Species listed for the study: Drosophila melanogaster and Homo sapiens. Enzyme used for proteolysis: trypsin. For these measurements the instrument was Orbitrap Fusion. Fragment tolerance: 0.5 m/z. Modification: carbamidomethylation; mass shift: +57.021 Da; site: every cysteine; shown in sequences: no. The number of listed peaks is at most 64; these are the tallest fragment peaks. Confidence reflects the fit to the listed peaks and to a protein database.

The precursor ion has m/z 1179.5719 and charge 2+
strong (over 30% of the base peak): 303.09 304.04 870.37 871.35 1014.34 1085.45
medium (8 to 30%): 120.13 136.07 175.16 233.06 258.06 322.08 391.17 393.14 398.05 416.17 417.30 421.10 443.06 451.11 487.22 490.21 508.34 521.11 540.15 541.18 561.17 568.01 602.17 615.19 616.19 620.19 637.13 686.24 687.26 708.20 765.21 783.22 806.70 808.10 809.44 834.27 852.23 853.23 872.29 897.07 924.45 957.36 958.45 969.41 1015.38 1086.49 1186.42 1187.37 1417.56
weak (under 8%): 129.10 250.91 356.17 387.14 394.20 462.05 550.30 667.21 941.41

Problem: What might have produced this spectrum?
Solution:
1. YSAVFSGASASGSTAGSPSAQALQR - confident, 99%

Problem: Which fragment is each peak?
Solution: 175.16 y1, 303.09 y2, 416.17 y3, 487.22 y4, 615.19 y5, 686.24 y6, 870.37 y8, 957.36 y9, 1014.34 y10, 1085.45 y11, 1186.42 y12, 1417.56 y15, 969.41 y21^2+, 250.91 b2, 322.08 b3, 421.10 b4, 783.22 b8, 941.41 b10, 398.05 y3-18, 233.06 b2-18, 304.04 b3-18, 550.30 b5-18, 765.21 b8-18, 393.14 a4, 540.15 a5, 637.13 b6-18 or y13^2+, 852.23 b9-18 or y19^2+, 120.13 immonium F, 871.35 y8 M+1, 958.45 y9 M+1, 1015.38 y10 M+1, 1086.49 y11 M+1, 1187.37 y12 M+1